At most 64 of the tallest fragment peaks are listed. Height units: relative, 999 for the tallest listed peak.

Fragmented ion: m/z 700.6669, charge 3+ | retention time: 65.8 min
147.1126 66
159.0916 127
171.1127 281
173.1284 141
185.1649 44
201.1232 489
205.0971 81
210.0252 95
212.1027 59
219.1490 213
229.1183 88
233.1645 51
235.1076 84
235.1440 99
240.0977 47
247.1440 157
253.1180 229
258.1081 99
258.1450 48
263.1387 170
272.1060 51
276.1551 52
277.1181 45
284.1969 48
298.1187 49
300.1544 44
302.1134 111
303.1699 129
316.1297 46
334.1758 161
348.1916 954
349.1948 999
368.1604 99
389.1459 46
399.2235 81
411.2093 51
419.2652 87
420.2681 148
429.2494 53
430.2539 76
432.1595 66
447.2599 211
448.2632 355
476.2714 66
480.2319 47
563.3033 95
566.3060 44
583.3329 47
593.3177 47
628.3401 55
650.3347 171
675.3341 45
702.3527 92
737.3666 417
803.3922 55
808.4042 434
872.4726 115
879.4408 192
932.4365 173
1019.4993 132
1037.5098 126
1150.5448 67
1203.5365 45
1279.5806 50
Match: VALDFEQEMGTAASSSSLEK
ID confidence: 99%
Molecular formula: C88H142N22O35S; Theoretical neutral mass: 2098.9729 Da; Mass error: +2.9 ppm; Share of listed intensity explained: 30%; Bonds covered: 15 of 19; Protein's organism: Porites lobata; Neutral mass: 2098.979 Da; Cleavage: one end was not made by the enzyme
Annotated peaks:
y(1)+ 147.1126
b(2)+ 171.1127
y(2)-H2O+ 258.1450
y(2)+ 276.1551
b(3)+ 284.1969
internal ALD 300.1544
internal QEM 389.1459
b(4)+ 399.2235
y(4)+ 476.2714
y(5)+ 563.3033
y(6)+ 650.3347
b(6)+ 675.3341
y(7)+ 737.3666
b(7)+ 803.3922
y(8)+ 808.4042
y(9)+ 879.4408
b(8)+ 932.4365
y(11)-H2O+ 1019.4993
y(11)+ 1037.5098
y(12)-H2O+ 1150.5448
b(11)-H2O+ 1203.5365
y(13)-H2O+ 1279.5806

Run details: The sample under study is from Porites lobata. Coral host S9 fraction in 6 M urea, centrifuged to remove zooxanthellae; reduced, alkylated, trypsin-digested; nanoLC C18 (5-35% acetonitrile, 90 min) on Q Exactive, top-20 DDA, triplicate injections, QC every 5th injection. Conditions of this sample: material: coral fragment; extract: host S9 post-mitochondrial protein fraction, tryptic digest. The digestion used trypsin. The mass spectrometer used was Q Exactive, with HCD as the fragmentation method.